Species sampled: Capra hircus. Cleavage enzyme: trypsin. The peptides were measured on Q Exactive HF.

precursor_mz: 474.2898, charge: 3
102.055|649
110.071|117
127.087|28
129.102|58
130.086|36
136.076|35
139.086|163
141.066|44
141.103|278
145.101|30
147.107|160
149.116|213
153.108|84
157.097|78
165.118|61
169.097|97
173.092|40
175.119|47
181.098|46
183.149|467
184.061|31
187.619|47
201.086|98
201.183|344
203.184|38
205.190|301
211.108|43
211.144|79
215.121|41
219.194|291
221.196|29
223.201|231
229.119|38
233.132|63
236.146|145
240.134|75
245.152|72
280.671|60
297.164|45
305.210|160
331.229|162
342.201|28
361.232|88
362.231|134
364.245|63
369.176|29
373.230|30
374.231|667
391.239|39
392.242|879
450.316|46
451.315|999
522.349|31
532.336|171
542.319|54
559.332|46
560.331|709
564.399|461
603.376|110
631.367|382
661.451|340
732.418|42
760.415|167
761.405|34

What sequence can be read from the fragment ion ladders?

For the precursor at m/z 474.2898 in charge state 3+, the neutral mass is 1419.848 Da.

The y series is read from the C-terminus and starts from water plus a proton (19.018):
y1 451.315: +432.297 = K(+304.21)
y2 564.399: +113.084 = L/I
y3 661.451: +97.052 = P
MH+ - last y ion: 759.40 = a stretch that the mass alone does not identify

b-ion series, N-terminus onward, starting at 1.007 (a proton):
b1 392.242: +391.235 = S with the terminal +304.21
b3 560.331: +168.089 = a gap consistent with A + P
b4 631.367: +71.036 = A
b5 760.415: +129.048 = E
MH+ - H2O - last b ion: 642.43 = a stretch that the mass alone does not identify

These steps get as far as [iTRAQ8plex]-S{168.089}AEPLK[iTRAQ8plex], leaving the gaps open. I and L are not distinguished.

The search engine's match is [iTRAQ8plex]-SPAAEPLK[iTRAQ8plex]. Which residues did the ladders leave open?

168.089 = PA (calculated 168.090)
The whole peptide comes to 1419.855 Da, against 1419.848 measured.

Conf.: 99%
Fragment annotation: 102.055 = immonium E; 141.103 = internal-PA-CO; 169.097 = internal-PA; 173.092 = internal-AE-CO; 183.149 = internal-PL-CO; 201.086 = internal-AE; 211.144 = internal-PL; 240.134 = internal-PAA; 305.210 = whole tag; 331.229 = y3^2+; 364.245 = a1; 369.176 = internal-PAAE; 392.242 = b1; 451.315 = y1; 532.336 = a3; 542.319 = b3-H2O; 560.331 = b3; 564.399 = y2; 603.376 = a4; 631.367 = b4; 661.451 = y3; 732.418 = a5; 760.415 = b5